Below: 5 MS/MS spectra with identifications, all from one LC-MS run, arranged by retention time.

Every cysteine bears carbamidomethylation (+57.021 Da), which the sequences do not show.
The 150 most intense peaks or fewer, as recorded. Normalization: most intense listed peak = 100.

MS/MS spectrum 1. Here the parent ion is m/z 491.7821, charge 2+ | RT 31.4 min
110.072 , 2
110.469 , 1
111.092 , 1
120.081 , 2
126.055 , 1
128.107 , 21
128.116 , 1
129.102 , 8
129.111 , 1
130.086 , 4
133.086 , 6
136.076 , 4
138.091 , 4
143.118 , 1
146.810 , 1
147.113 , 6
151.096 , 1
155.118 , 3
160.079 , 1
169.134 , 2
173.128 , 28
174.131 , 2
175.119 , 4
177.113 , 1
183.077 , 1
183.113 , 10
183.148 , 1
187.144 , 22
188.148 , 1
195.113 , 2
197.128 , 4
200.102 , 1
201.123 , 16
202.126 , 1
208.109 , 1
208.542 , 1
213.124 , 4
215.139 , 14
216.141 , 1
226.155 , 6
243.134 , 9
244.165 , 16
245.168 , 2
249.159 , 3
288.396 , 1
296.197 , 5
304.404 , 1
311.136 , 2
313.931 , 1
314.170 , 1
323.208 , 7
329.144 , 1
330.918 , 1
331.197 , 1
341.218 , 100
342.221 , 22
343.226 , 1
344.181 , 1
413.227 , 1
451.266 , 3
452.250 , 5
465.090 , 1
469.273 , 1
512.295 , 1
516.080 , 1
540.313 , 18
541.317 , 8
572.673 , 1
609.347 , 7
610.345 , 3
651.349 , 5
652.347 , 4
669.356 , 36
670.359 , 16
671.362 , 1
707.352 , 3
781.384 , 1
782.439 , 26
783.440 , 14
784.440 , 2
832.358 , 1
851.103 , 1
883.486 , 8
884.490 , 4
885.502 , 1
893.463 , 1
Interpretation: VTIEAQPPK [firm, 99%]
What each peak is: 147.11 [y1], 244.17 [y2], 341.22 [y3], 469.27 [y4], 540.31 [y5], 669.36 [y6], 782.44 [y7], 883.49 [y8], 201.12 [b2], 129.10 [y1-H2O], 130.09 [y1-NH3], 226.16 [y2-H2O], 323.21 [y3-H2O], 451.27 [y4-H2O], 452.25 [y4-NH3], 651.35 [y6-H2O], 183.11 [b2-H2O], 296.20 [b3-H2O], 173.13 [a2], 187.14 [int TI-CO], 195.11 [int PP], 197.13 [int TI-H2O], 200.10 [int AQ], 215.14 [int TI], 243.13 [int IE], 311.14 [int EAQ-H2O], 314.17 [int IEA], 329.14 [int EAQ], 344.18 [int TIE], 174.13 [a2 isotope], 188.15 [int TI-CO isotope], 202.13 [b2 isotope], 216.14 [int TI isotope], 245.17 [y2 isotope], 342.22 [y3 isotope], 343.23 [y3 2nd isotope], 541.32 [y5 isotope], 652.35 [y6-H2O isotope], 670.36 [y6 isotope], 671.36 [y6 2nd isotope], 783.44 [y7 isotope], 784.44 [y7 2nd isotope], 884.49 [y8 isotope]

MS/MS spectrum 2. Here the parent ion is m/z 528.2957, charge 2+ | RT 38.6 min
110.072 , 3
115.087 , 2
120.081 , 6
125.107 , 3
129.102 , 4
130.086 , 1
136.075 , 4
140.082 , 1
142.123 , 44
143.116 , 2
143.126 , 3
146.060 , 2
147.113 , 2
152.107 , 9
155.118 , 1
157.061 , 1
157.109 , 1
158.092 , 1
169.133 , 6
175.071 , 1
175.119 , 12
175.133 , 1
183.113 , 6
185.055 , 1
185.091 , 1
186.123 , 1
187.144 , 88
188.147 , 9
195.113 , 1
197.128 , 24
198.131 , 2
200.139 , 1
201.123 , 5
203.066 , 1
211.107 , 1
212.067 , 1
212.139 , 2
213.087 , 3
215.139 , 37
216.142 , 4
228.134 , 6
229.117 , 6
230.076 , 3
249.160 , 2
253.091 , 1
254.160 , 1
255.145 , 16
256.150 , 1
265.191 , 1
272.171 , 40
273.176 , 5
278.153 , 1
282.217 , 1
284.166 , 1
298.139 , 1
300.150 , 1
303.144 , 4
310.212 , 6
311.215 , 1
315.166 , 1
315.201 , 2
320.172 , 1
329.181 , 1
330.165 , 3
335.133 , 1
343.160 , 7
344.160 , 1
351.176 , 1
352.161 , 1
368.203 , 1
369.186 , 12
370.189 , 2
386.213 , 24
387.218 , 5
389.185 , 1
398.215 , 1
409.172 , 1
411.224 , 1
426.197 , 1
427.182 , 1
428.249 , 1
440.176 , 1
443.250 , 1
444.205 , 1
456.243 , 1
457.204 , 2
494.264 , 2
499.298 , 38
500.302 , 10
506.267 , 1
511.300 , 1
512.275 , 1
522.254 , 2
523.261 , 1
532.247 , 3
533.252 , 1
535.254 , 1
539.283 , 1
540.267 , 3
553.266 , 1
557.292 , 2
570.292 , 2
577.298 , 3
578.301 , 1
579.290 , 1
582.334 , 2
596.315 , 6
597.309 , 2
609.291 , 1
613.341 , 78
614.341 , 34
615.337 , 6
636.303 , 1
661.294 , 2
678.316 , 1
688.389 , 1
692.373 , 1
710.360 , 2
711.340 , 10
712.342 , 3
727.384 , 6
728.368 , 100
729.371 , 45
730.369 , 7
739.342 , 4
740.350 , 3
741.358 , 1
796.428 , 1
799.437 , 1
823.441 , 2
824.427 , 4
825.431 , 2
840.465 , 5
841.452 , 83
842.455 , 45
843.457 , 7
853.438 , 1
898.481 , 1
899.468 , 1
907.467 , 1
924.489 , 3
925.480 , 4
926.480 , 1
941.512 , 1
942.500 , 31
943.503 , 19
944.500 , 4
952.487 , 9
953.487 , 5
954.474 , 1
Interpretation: ITIN(+0.98)NLNPR [firm, 98%]
What each peak is: 175.12 [y1], 272.17 [y2], 386.21 [y3], 499.30 [y4], 613.34 [y5], 728.37 [y6], 841.45 [y7], 942.50 [y8], 215.14 [b2], 443.25 [b4], 557.29 [b5], 157.11 [y1-H2O], 158.09 [y1-NH3], 254.16 [y2-H2O], 255.15 [y2-NH3], 368.20 [y3-H2O], 369.19 [y3-NH3], 596.32 [y5-NH3], 711.34 [y6-NH3], 824.43 [y7-NH3], 924.49 [y8-H2O], 925.48 [y8-NH3], 197.13 [b2-H2O], 310.21 [b3-H2O], 539.28 [b5-H2O], 540.27 [b5-NH3], 187.14 [a2], 200.14 [int NL-CO], 201.12 [int IN(+0.98)-CO], 228.13 [int NL], 229.12 [int IN(+0.98)], 230.08 [int N(+0.98)N], 330.17 [int TIN(+0.98)], 343.16 [int IN(+0.98)N], 444.21 [int TIN(+0.98)N], 456.24 [int IN(+0.98)NL], 457.20 [int N(+0.98)NLN], 188.15 [a2 isotope], 198.13 [b2-H2O isotope], 216.14 [b2 isotope], 256.15 [y2-NH3 isotope], 273.18 [y2 isotope], 311.22 [b3-H2O isotope], 344.16 [int IN(+0.98)N isotope], 370.19 [y3-NH3 isotope], 387.22 [y3 isotope], 500.30 [y4 isotope], 614.34 [y5 isotope], 712.34 [y6-NH3 isotope], 729.37 [y6 isotope], 730.37 [y6 2nd isotope], 825.43 [y7-NH3 isotope], 842.46 [y7 isotope], 843.46 [y7 2nd isotope], 926.48 [y8-NH3 isotope], 943.50 [y8 isotope], 944.50 [y8 2nd isotope]

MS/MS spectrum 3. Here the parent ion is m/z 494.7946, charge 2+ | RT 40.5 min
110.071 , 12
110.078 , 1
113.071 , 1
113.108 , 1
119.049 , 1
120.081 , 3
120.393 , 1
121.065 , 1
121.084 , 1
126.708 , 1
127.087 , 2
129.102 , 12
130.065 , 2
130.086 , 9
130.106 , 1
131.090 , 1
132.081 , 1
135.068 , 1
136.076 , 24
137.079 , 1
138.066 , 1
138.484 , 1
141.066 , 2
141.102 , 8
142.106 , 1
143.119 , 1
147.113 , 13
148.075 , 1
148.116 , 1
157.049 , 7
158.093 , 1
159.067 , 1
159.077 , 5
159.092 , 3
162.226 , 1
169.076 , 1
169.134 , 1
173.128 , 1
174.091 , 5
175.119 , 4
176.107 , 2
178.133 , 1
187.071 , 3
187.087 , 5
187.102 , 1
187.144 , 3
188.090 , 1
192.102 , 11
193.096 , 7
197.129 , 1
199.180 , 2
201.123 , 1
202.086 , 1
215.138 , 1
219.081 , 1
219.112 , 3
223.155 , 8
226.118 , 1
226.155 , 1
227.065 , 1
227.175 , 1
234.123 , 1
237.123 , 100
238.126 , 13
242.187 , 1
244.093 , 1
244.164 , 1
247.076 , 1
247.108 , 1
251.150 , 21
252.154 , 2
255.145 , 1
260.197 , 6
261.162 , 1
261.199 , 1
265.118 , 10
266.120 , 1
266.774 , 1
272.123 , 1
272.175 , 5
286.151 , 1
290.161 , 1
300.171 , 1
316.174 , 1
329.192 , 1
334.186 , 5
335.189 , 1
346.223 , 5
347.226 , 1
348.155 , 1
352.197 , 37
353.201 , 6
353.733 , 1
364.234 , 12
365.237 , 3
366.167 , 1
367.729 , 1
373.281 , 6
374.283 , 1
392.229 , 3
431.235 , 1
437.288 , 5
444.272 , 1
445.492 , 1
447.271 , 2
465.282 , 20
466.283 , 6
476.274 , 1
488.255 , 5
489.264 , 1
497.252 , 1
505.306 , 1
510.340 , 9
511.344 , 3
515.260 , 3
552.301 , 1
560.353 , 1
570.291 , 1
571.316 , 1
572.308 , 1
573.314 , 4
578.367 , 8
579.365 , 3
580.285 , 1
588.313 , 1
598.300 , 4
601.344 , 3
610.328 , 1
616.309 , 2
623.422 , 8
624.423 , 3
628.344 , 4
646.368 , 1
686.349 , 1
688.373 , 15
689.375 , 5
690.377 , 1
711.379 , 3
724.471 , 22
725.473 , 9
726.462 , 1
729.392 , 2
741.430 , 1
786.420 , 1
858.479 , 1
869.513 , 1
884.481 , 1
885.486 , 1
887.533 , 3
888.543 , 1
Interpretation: TYTLHIIK [firm, 99%]
What each peak is: 147.11 [y1], 260.20 [y2], 373.28 [y3], 510.34 [y4], 623.42 [y5], 724.47 [y6], 887.53 [y7], 444.27 [y7²⁺], 265.12 [b2], 366.17 [b3], 616.31 [b5], 729.39 [b6], 129.10 [y1-H2O], 130.09 [y1-NH3], 242.19 [y2-H2O], 353.73 [y6-H2O²⁺], 247.11 [b2-H2O], 348.16 [b3-H2O], 598.30 [b5-H2O], 711.38 [b6-H2O], 237.12 [a2], 588.31 [a5], 187.14 [int TL-CO], 197.13 [int TL-H2O], 199.18 [int II-CO], 215.14 [int TL], 223.16 [int LH-CO], 227.18 [int II], 251.15 [int LH], 334.19 [int TLH-H2O], 352.20 [int TLH], 364.23 [int LHI], 465.28 [int TLHI], 515.26 [int YTLH], 110.07 [immonium H], 136.08 [immonium Y], 130.11 [y1-H2O isotope], 131.09 [y1-NH3 isotope], 137.08 [immonium Y isotope], 148.12 [y1 isotope], 238.13 [a2 isotope], 252.15 [int LH isotope], 261.20 [y2 isotope], 266.12 [b2 isotope], 335.19 [int TLH-H2O isotope], 353.20 [int TLH isotope], 365.24 [int LHI isotope], 374.28 [y3 isotope], 466.28 [int TLHI isotope], 511.34 [y4 isotope], 624.42 [y5 isotope], 725.47 [y6 isotope], 888.54 [y7 isotope]

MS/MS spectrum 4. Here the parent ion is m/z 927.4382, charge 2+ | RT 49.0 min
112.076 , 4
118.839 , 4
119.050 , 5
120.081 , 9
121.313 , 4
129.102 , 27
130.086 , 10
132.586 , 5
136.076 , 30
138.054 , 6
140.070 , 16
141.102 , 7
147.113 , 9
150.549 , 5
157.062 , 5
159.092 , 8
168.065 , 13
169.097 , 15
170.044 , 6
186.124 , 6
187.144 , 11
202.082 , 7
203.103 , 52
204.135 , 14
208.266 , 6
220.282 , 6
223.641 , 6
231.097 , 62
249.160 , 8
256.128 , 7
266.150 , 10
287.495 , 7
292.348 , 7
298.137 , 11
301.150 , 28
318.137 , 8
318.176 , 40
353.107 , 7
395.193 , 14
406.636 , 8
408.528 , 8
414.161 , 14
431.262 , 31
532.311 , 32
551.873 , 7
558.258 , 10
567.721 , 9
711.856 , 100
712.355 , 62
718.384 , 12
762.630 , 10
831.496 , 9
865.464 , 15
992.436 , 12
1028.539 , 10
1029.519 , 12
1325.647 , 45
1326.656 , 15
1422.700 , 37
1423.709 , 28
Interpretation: TESNPPAEYFWTINGK [firm, 99%]
What each peak is: 147.11 [y1], 204.14 [y2], 318.18 [y3], 431.26 [y4], 532.31 [y5], 718.38 [y6], 865.46 [y7], 1028.54 [y8], 1325.65 [y11], 1422.70 [y12], 711.86 [y12²⁺], 231.10 [b2], 129.10 [y1-H2O], 130.09 [y1-NH3], 186.12 [y2-H2O], 301.15 [y3-NH3], 414.16 [b4-H2O], 203.10 [a2], 141.10 [int PA-CO], 169.10 [int PA], 202.08 [int SN], 266.15 [int PPA], 395.19 [int PPAE], 558.26 [int PPAEY], 120.08 [immonium F], 136.08 [immonium Y], 159.09 [immonium W], 712.36 [y12²⁺ isotope], 1326.66 [y11 isotope], 1423.71 [y12 isotope]

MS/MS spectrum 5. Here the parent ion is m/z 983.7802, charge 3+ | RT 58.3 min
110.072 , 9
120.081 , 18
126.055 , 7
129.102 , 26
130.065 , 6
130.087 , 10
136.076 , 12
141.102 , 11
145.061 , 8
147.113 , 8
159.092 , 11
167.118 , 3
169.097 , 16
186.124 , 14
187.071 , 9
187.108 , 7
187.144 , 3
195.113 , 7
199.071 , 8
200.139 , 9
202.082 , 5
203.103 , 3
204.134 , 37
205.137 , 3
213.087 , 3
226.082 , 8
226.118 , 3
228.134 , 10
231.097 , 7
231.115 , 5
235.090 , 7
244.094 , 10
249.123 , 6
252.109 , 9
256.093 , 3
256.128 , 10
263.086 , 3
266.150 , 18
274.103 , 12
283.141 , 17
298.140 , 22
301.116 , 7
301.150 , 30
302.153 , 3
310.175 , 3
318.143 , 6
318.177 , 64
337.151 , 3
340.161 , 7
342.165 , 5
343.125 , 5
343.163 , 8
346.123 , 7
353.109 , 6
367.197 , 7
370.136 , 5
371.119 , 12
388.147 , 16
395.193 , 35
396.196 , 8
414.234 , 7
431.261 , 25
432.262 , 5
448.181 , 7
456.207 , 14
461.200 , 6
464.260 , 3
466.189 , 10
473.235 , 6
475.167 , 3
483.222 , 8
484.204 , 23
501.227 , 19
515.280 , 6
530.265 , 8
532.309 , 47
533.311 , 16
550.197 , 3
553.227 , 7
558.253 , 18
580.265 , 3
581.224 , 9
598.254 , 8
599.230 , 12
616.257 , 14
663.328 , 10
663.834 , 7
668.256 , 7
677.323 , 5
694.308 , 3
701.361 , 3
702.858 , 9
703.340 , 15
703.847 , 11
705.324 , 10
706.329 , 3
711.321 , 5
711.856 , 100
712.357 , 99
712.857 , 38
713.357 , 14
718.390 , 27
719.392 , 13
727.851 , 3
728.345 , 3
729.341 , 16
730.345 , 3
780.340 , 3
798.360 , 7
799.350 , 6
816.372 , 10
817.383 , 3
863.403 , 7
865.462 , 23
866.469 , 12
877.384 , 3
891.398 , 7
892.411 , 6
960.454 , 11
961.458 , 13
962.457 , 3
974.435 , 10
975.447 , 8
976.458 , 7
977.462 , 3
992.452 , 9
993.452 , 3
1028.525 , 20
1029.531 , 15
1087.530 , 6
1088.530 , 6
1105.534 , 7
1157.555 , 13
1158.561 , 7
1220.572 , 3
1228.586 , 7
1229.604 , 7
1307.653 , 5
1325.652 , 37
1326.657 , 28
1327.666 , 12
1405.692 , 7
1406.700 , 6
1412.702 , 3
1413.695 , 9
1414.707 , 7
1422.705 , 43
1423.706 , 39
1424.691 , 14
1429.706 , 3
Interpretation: (+42.01)-GENLYLSCFAESNPPAEYFWTINGK [firm, 99%]
What each peak is: 147.11 [y1], 204.13 [y2], 318.18 [y3], 431.26 [y4], 532.31 [y5], 718.39 [y6], 865.46 [y7], 1028.53 [y8], 1157.56 [y9], 1325.65 [y11], 663.33 [y11²⁺], 1422.71 [y12], 711.86 [y12²⁺], 343.13 [b3], 456.21 [b4], 129.10 [y1-H2O], 130.09 [y1-NH3], 186.12 [y2-H2O], 187.11 [y2-NH3], 301.15 [y3-NH3], 414.23 [y4-NH3], 515.28 [y5-NH3], 701.36 [y6-NH3], 1307.65 [y11-H2O], 703.34 [y12-NH3²⁺], 141.10 [int PA-CO], 167.12 [int PP-CO], 169.10 [int PA], 195.11 [int PP], 200.14 [int NL-CO], 202.08 [int SN], 226.08 [int EN-H2O], 228.13 [int NL], 244.09 [int EN], 266.15 [int PPA], 298.14 [int PAE], 395.19 [int PPAE], 461.20 [int PAEY], 558.25 [int PPAEY], 705.32 [int PPAEYF], 120.08 [immonium F], 136.08 [immonium Y], 159.09 [immonium W], 205.14 [y2 isotope], 302.15 [y3-NH3 isotope], 396.20 [int PPAE isotope], 432.26 [y4 isotope], 533.31 [y5 isotope], 663.83 [y11²⁺ isotope], 703.85 [y12-NH3²⁺ isotope], 706.33 [int PPAEYF isotope], 712.36 [y12²⁺ isotope], 712.86 [y12²⁺ 2nd isotope], 713.36 [y12²⁺ 3rd isotope], 719.39 [y6 isotope], 866.47 [y7 isotope], 1029.53 [y8 isotope], 1158.56 [y9 isotope], 1326.66 [y11 isotope], 1327.67 [y11 2nd isotope], 1423.71 [y12 isotope]

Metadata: The origin of the sample is Homo sapiens. Fragmentation = HCD.